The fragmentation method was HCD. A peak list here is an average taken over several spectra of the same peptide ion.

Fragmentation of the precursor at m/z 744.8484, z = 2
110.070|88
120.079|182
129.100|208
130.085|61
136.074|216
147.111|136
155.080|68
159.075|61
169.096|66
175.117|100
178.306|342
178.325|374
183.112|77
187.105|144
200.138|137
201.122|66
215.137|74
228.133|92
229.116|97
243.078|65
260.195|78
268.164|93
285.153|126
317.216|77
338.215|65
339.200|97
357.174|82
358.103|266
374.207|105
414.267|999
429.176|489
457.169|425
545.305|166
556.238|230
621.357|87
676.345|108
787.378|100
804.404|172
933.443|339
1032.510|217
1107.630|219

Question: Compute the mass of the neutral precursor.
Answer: Neutral mass = 2 × (m/z − 1.00728) = 1487.682 Da.

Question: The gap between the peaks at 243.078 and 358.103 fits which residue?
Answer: With a residue mass of 115.027, aspartate (D) matches the gap of 115.025.

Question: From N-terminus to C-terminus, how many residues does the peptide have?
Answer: The peptide is 13 residues long.

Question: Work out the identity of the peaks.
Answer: 129.100 y1-H2O; 130.085 y1-NH3; 147.111 y1; 155.080 internal PG; 201.122 internal VE-CO; 229.116 internal VE; 243.078 b2; 260.195 y2; 268.164 internal PGL; 317.216 y3; 357.174 internal VEQ; 358.103 b3; 414.267 y4; 429.176 a4; 457.169 b4; 545.305 y5; 556.238 b5; 676.345 y6; 787.378 y7-NH3; 804.404 y7; 933.443 y8; 1032.510 y9

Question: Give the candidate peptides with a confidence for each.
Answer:
* Q[-17.0265]MDVVEQMMPGLK, 0.99

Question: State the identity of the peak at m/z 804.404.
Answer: Identity of m/z 804.404: y7 - the last 7 residues (QMMPGLK), charge 1+.

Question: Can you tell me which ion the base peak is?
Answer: Ion y4 is the peak at m/z 414.267: the last 4 residues (PGLK), charge 1+.

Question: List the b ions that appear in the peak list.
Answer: b2, b3, b4 and b5.

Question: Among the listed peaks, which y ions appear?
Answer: y1, y2, y3, y4, y5, y6, y7, y8 and y9.